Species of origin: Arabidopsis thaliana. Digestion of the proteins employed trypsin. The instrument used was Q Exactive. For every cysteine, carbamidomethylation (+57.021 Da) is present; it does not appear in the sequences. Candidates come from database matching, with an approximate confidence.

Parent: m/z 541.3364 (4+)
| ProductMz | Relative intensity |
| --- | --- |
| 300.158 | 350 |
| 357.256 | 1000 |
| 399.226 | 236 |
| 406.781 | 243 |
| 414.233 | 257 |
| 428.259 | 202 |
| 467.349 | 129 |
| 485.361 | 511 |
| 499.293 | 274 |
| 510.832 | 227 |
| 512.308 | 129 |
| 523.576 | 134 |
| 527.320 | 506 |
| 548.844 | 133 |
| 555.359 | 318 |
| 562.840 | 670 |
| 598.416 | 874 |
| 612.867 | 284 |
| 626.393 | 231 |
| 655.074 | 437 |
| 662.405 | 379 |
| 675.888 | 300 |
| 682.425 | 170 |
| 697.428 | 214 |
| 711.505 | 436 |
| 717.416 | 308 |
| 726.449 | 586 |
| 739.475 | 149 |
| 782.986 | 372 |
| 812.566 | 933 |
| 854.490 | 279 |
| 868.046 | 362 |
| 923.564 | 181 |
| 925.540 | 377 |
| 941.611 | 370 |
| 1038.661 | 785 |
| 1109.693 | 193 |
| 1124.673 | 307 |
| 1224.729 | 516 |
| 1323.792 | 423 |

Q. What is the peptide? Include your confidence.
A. AKDLAVLKVDAPETLLKPIK
Probability correct: 99%

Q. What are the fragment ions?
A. int(DLA) at 300.158, y3 at 357.256, int(DLAV) at 399.226, y7^2 at 406.781, b4 at 428.259, b5 at 499.293, y9-H2O^2 at 510.832, y19^4 at 523.576, b10^2 at 527.320, y10^2 at 555.359, b11^2 at 562.840, y11^2 at 612.867, y18^3 at 655.074, y12^2 at 662.405, b13^2 at 675.888, y6 at 711.505, b14-H2O^2 at 717.416, y13^2 at 726.449, y14^2 at 782.986, y7 at 812.566, y16^2 at 868.046, y8 at 941.611, y9 at 1038.661, y10 at 1109.693, b11 at 1124.673, y11 at 1224.729, y12 at 1323.792